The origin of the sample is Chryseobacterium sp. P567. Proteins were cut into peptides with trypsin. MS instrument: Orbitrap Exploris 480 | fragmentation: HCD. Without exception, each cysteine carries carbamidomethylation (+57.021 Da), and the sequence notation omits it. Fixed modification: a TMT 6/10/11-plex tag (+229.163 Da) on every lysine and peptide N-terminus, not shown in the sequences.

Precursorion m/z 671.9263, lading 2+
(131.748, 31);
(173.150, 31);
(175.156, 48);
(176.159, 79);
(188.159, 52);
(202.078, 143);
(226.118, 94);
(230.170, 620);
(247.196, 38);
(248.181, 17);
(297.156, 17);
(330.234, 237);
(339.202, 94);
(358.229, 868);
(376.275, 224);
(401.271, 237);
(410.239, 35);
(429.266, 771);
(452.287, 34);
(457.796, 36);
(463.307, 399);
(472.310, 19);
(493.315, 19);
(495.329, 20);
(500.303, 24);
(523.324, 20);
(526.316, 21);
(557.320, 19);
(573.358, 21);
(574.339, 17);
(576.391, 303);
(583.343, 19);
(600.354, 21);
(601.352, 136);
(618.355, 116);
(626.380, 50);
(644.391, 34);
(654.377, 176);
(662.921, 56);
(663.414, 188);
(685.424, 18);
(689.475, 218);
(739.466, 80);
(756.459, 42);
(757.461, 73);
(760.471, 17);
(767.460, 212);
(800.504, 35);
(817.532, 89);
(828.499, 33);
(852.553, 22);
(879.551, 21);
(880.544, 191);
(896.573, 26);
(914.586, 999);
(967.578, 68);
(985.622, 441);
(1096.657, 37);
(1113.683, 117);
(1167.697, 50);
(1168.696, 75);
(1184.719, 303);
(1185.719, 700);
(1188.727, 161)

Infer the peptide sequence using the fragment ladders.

Since the precursor at m/z 671.9263 has charge 2+, its neutral mass is 1341.838 Da.

Reading from the C-terminal end, the y series starts at water plus a proton (19.018):
y1 376.275: +357.257 = K(+229.16)
y2 463.307: +87.032 = S
y3 576.391: +113.084 = L/I
y4 689.475: +113.084 = L/I
y5 817.532: +128.057 = Q
y6 914.586: +97.054 = P
y7 985.622: +71.036 = A
Mass difference, last y ion to MH+: 357.22 = Q with the terminal +229.16

b fragments, read from the N-terminus, starting with one proton (1.007):
b1 358.229: +357.222 = Q with the terminal +229.16
b2 429.266: +71.037 = A
b3 526.316: +97.050 = P
b4 654.377: +128.061 = Q
b5 767.460: +113.083 = L/I
b6 880.544: +113.084 = L/I
b7 967.578: +87.034 = S
Subtract the last b ion from the whole peptide (MH+, less water): 357.26 = K(+229.16)

QAPQLLSK, calculated mass 1341.839 Da, is the peptide that was matched. The mass differences alone cannot distinguish L from I.

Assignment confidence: 99%
Interpreted peaks: y1 (376.275) | y2 (463.307) | y3 (576.391) | y4 (689.475) | y5 (817.532) | y6 (914.586) | y6++ (457.796) | y7 (985.622) | y7++ (493.315) | b1 (358.229) | b2 (429.266) | b3 (526.316) | b4 (654.377) | b5 (767.460) | b6 (880.544) | b7 (967.578) | y5-NH3 (800.504) | y6-H2O (896.573) | a1 (330.234) | a2 (401.271) | a4 (626.380) | a5 (739.466) | a6 (852.553) | precursor-H2O++ (662.921) | precursor-NH3++ (663.414) | int(PQ) (226.118) | int(APQ) (297.156) | int(PQL) (339.202) | int(APQL) (410.239) | int(PQLL) (452.287) | whole tag (230.170)